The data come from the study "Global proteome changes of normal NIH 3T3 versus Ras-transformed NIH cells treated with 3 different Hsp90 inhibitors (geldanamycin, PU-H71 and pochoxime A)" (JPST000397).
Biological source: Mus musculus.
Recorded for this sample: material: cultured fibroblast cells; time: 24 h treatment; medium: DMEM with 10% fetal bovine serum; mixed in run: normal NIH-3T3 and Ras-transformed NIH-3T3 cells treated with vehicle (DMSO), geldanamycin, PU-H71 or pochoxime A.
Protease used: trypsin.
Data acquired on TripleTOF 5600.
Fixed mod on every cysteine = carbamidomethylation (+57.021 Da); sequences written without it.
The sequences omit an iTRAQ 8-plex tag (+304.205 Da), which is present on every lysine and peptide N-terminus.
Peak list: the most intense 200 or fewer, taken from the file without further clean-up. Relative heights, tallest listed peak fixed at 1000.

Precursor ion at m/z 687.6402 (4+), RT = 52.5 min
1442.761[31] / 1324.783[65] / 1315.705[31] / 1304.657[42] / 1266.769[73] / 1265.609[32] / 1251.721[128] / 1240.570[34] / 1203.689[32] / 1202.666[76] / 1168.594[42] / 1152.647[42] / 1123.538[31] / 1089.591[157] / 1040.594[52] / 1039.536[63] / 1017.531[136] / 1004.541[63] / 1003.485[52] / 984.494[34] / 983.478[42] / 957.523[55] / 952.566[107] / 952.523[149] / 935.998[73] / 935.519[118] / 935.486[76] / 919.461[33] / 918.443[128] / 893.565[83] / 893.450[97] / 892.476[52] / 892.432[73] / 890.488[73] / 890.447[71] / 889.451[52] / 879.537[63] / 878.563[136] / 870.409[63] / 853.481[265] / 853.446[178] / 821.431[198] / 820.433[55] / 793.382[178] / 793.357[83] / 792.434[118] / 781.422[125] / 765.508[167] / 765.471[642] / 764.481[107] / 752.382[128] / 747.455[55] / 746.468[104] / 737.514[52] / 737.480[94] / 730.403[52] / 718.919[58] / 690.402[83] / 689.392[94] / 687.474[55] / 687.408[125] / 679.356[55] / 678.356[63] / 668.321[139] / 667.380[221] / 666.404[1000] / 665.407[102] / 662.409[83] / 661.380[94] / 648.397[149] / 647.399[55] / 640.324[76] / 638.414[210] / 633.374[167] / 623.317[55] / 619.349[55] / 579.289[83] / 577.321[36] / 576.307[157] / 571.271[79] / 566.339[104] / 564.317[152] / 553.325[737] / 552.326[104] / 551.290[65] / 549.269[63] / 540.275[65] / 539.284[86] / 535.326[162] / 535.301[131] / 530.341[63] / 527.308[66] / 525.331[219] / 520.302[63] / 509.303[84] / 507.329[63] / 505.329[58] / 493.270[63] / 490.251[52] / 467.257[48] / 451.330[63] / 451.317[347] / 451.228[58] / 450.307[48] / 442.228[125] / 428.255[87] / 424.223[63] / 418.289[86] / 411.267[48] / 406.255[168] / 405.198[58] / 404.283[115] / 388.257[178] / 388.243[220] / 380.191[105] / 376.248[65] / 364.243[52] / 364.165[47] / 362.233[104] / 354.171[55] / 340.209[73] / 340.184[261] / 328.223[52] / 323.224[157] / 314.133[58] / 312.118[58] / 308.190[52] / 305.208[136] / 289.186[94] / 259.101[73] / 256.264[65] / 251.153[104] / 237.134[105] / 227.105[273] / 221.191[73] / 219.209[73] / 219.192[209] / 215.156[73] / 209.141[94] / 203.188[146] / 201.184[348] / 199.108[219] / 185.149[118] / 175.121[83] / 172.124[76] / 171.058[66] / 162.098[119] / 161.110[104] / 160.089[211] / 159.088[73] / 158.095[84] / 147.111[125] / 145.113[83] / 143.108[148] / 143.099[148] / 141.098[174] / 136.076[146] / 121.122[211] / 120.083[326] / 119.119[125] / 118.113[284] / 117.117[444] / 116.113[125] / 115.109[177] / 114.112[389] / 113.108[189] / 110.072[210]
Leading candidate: TFLVIPELAQELHVWTDK
Match confidence: very strong, 99%
Elemental formula: C115[13C]14H203N29[15N]2O34
Precursor mass error: -7.4 ppm
Cleavages seen: 12 of 17
Species: Mus musculus
Observed mass: 2746.532 Da
Explained peaks: 110.072 [Imm-H]; 113.108 [reporter ion]; 114.112 [reporter ion]; 115.109 [reporter ion]; 116.113 [reporter ion]; 117.117 [reporter ion]; 118.113 [reporter ion]; 119.119 [reporter ion]; 121.122 [reporter ion]; 159.088 [Imm-W]; 305.208 [tag ion]; 340.184 [int IPE]; 380.191 [int ELH]; 406.255 [b1]; 442.228 [int ELAQ]; 451.317 [y1]; 525.331 [a2]; 535.326 [b2-H2O]; 553.325 [b2]; 566.339 [y2]; 638.414 [a3]; 648.397 [b3-H2O]; 666.404 [b3]; 667.380 [y3]; 668.321 [int PELAQE]; 737.480 [a4]; 747.455 [b4-H2O]; 765.471 [b4]; 781.422 [y17 3+]; 853.481 [y4]; 878.563 [b5]; 935.519 [y13 2+]; 952.523 [y5]; 1089.591 [y6]; 1202.666 [y7]; 1442.761 [y9-NH3]